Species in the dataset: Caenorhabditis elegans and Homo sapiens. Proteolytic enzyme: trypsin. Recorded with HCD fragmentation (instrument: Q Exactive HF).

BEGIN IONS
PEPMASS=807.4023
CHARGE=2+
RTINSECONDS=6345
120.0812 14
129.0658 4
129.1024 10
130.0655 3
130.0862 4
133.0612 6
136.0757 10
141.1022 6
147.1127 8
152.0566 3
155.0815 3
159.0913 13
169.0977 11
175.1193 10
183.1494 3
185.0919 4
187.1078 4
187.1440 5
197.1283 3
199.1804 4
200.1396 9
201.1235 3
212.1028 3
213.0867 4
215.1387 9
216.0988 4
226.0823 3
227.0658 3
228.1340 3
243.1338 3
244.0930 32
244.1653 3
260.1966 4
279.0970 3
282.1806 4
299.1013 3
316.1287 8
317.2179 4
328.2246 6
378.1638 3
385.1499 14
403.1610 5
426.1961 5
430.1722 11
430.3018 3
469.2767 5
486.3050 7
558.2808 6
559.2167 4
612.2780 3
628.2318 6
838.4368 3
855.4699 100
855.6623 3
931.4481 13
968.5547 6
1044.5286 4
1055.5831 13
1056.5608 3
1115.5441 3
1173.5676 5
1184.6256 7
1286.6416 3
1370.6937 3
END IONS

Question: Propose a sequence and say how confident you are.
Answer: DQWESIPSGGAPLTR
Confidence: 99%
Competing matches: none

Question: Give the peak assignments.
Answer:
int. GA 129.0658
int. AP-CO 141.1022
imm(W) 159.0913
int. AP 169.0977
y1 175.1193
int. PS 185.0919
int. LT-CO 187.1440
int. LT-H2O 197.1283
int. SI 201.1235
int. LT 215.1387
a2 216.0988
b2-H2O 226.0823
b2-NH3 227.0658
b2 244.0930
int. APL 282.1806
int. WE 316.1287
int. WES-H2O 385.1499
int. WES 403.1610
b3 430.1722
y4-NH3 469.2767
y4 486.3050
b4 559.2167
b5-H2O 628.2318
y9-NH3 838.4368
y9 855.4699
y10 968.5547
y11 1055.5831
y12 1184.6256

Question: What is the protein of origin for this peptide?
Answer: Mesocentin (dig-1, Q09165, Caenorhabditis elegans), residues 1958 to 1972.

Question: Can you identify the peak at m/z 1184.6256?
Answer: m/z 1184.6256 is due to y12, that is, the last 12 residues (ESIPSGGAPLTR), charge 1+.